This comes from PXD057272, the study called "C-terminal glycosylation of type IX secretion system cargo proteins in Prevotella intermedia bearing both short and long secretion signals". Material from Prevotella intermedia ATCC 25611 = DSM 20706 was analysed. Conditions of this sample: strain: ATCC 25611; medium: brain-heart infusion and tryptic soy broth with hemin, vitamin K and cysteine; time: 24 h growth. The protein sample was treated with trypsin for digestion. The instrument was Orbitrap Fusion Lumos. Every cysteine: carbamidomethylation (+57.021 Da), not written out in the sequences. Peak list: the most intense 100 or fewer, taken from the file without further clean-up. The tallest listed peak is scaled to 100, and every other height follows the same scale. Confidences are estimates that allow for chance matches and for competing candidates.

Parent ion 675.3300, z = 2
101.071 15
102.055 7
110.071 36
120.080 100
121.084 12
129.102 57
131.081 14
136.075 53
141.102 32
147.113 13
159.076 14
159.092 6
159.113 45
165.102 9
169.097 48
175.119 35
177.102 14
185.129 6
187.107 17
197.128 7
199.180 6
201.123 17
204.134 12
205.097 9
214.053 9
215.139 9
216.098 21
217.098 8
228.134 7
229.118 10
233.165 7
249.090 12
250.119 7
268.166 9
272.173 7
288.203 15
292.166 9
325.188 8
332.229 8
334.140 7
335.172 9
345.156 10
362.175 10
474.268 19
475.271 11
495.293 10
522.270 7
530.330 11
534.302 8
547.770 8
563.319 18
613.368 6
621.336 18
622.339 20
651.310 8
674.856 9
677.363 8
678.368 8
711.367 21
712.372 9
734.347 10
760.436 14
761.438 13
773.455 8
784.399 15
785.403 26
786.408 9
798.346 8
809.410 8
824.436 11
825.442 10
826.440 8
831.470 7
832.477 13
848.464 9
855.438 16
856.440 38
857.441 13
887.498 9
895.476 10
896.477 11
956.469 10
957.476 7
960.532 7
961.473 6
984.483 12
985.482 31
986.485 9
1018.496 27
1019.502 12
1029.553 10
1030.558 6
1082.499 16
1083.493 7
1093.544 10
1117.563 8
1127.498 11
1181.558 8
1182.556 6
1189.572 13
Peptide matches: {"(+26)-AAVGNIM(ox)EAFER": "70%"}
Neutral mass: 1348.645 Da
Matched peaks: 102.055: imm E, 120.080: imm F, 121.084: imm F 13C, 141.102: a2+, 169.097: b2+, 175.119: y1+, 228.134: internal-AVG, 268.166: b3+, 325.188: b4+, 522.270: y4+, 534.302: b6-H2O+, 651.310: y5+, 734.347: y6-CH4SO+, 798.346: y6+, 961.473: y8-CH4SO+, 1018.496: y9-CH4SO+, 1019.502: y9-CH4SO+ 13C, 1082.499: y9+, 1083.493: y9+ 13C, 1117.563: y10-CH4SO+, 1181.558: y10+, 1182.556: y10+ 13C